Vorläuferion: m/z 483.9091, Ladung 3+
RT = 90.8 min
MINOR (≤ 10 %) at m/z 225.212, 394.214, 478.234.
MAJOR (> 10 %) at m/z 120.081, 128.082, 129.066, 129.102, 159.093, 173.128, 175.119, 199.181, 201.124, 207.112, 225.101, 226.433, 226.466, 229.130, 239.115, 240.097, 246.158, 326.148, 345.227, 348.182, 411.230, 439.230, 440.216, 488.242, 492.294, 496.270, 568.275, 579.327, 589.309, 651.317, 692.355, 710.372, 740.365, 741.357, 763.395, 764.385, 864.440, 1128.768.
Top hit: QQSLET[Dehydrated]AMSFVAR
Certainty: moderate
Ions assigned: 120.081 imm F | 173.128 SL-CO internal | 175.119 y1 | 201.124 SL internal | 229.130 a2 | 239.115 b2-H2O | 240.097 b2-NH3 | 246.158 y2 | 326.148 b3-H2O | 345.227 y3 | 439.230 b4-H2O | 440.216 b4-NH3 | 478.234 precursor-NH3 3+ | 488.242 y9-H2O 2+ | 492.294 y4 | 568.275 b5-H2O | 579.327 y5 | 651.317 b6-H2O | 692.355 y6-H2O | 710.372 y6 | 740.365 b7 | 763.395 y7-H2O | 764.385 y7-NH3 | 864.440 y8

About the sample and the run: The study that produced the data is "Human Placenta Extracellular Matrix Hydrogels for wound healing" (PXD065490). Source species: Homo sapiens. Sample details: material: decellularized placental extracellular matrix. Peptides were produced with trypsin as the protease. The instrument was Orbitrap Exploris 480.